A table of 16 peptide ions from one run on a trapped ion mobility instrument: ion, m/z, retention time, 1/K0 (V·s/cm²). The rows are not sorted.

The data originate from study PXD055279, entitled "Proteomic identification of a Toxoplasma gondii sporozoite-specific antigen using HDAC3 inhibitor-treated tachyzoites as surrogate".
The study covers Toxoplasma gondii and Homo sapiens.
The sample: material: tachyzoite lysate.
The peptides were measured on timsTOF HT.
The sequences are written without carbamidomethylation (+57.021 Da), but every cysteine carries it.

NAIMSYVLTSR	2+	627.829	12.2	0.948
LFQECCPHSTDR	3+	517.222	3.7	0.796
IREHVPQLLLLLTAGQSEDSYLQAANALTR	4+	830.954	18.9	0.939
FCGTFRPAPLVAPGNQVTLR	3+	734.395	11.8	0.924
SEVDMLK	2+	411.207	5.6	0.776
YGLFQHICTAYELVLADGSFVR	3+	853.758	19.3	0.990
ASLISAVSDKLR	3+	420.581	10.8	0.782
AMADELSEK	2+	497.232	4.4	0.844
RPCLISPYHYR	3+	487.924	5.5	0.796
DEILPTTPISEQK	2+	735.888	10.3	1.028
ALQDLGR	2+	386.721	4.4	0.747
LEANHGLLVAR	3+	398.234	5.6	0.749
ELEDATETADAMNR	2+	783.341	6.4	1.013
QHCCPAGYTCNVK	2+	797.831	2.8	1.040
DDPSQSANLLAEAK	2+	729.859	8.8	1.029
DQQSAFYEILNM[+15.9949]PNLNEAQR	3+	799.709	15.5	0.925